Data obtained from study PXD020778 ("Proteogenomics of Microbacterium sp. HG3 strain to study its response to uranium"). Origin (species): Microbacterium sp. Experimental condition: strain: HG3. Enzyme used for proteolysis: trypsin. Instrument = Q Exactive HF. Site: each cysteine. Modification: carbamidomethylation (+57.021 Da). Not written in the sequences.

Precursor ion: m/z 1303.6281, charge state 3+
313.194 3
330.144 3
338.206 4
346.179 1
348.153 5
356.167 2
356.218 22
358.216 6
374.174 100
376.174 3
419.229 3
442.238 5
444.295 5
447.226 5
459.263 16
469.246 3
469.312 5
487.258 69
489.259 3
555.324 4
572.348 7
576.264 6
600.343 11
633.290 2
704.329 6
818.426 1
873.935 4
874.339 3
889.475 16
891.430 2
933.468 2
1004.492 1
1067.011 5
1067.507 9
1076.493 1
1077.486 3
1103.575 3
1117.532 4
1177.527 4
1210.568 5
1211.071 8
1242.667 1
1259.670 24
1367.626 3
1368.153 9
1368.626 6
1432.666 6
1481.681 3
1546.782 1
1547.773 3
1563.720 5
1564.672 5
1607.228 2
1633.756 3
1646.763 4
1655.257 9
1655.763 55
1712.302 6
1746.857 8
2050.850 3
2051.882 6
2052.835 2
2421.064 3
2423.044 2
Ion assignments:
m/z 444.295: y4
m/z 889.475: y9
m/z 1004.492: y10
m/z 1259.670: y12
m/z 1546.782: y15
m/z 1746.857: y17
m/z 873.935: y17²⁺
m/z 1067.011: y21²⁺
m/z 1117.532: y22²⁺
m/z 1210.568: y23²⁺
m/z 1367.626: y26²⁺
m/z 1481.681: y28²⁺
m/z 1655.257: y31²⁺
m/z 374.174: b3
m/z 487.258: b4
m/z 600.343: b5
m/z 555.324: y5-H2O
m/z 1646.763: y31-NH3²⁺
m/z 356.167: b3-H2O
m/z 469.246: b4-H2O
m/z 346.179: a3
m/z 459.263: a4
m/z 572.348: a5
m/z 330.144: int(PSY-H2O)
m/z 338.206: int(IEI-H2O)
m/z 348.153: int(PSY)
m/z 356.218: int(IEI)
m/z 442.238: int(VRDA)
m/z 447.226: int(PSYV)
m/z 576.264: int(PSYVE)
m/z 633.290: int(PSYVEG)
m/z 1067.507: y21²⁺ iso1
m/z 1211.071: y23²⁺ iso1
m/z 1547.773: y15 iso1
Possible sequences:
* MIEILPSYVEGAWWTPSSDAEATDVRDASTGEVVAR [90%]
PTMs: none; Calculated mass: 3907.8574 Da; Mass error: +1.3 ppm; Explained intensity: 70%; Neutral mass: 3907.862 Da; Order not fixed by the main ion series: M1-E3, P6-Y8, V9-E10, G11-W13, P16-D19, A20-E21, A22-D24, V25-R26, A28-E32, V33-R36